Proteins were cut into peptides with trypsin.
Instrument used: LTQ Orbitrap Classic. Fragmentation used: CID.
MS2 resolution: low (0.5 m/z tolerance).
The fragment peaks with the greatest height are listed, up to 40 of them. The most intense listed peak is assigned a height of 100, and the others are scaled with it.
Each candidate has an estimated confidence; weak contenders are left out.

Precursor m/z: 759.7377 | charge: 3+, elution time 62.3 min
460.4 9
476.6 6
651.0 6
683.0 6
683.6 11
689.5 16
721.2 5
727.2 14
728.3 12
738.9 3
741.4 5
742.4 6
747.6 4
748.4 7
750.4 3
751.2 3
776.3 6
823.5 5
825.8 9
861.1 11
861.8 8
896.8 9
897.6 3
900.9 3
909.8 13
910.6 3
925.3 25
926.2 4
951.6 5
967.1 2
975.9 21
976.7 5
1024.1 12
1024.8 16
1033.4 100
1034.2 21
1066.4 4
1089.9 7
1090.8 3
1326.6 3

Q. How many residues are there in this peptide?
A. 22 residues.

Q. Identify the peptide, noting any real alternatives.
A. VLDTGAAVADKVADKTFDLAEK
Posterior probability: 99%

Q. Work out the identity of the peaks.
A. y4 = 460.4 | y8 2+ = 476.6 | y12 2+ = 683.0 | y20 3+ = 689.5 | y14 2+ = 776.3 | y7 = 823.5 | y15 2+ = 825.8 | y16 2+ = 861.1 | y17 2+ = 896.8 | b18 2+ = 909.8 | y18 2+ = 925.3 | y8 = 951.6 | y19 2+ = 975.9 | y20-H2O 2+ = 1024.1 | y20 2+ = 1033.4 | y21 2+ = 1089.9 | b14 = 1326.6

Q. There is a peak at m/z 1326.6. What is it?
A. m/z 1326.6: b14, the first 14 residues (VLDTGAAVADKVAD), charge 1+.

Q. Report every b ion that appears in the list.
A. b14 and b18.

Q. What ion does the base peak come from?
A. Peak at m/z 1033.4, assigned y20 2+: the last 20 residues (DTGAAVADKVADKTFDLAEK), charge 2+.

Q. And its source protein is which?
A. YtxH domain-containing protein (DW011_11920, A0A415M0P2), residues 60 to 81; the same sequence is also encoded elsewhere (other genes: 4).